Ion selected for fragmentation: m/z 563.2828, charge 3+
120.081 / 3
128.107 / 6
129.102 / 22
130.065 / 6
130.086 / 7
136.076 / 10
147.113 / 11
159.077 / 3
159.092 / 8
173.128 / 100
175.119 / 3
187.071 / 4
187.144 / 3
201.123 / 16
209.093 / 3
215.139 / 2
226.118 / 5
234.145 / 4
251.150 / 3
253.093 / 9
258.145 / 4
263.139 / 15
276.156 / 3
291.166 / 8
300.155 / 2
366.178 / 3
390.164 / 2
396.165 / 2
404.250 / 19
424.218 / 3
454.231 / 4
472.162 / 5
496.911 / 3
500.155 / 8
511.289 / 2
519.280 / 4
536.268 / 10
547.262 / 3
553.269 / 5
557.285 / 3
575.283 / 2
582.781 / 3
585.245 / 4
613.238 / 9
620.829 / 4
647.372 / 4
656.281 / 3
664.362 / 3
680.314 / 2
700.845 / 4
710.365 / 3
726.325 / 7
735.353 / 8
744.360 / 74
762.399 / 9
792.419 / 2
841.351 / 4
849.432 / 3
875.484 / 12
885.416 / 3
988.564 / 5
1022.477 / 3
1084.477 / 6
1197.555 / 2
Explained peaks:
147.113 → y1 +K
234.145 → y2 +S
291.166 → y3 +G
404.250 → y4 +I
519.280 → y5 +D
647.372 → y6 +K
762.399 → y7 +D
875.484 → y8 +I
988.564 → y9 +L
620.829 → y11^2 +DH
700.845 → y12^2 +C[Carbamidomethyl]
744.360 → y13^2 +S
201.123 → b2 +SI
129.102 → y1-18
130.086 → y1-17
735.353 → y13-18^2
173.128 → a2
251.150 → internal HL
253.093 → internal DH
258.145 → internal IGS
366.178 → internal DHL
500.155 → internal SC[Carbamidomethyl]DH
Call: SISC[Carbamidomethyl]DHLIDKDIGSK
Posterior probability: 99%
PTMs: carbamidomethylation on C4; Molecular formula: C70H118N20O26S; Monoisotopic mass: 1686.8247 Da; Mass error: +1.1 ppm; Matched intensity: 66%; From protein: Copine-1 (CPNE1, Q99829); Residues: 11-25; Protein's organism: Homo sapiens; Residues the ladder does not order: S1-I2, D5-H6

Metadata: Taxonomy: Homo sapiens. Sample details: material: peripheral blood mononuclear cell nuclear extract; treatment: none (nuclear proteome); extract: nuclear extract, FASP digest; method: label-free, SAX fractionation; fraction: SAX pH 8. These are HCD spectra.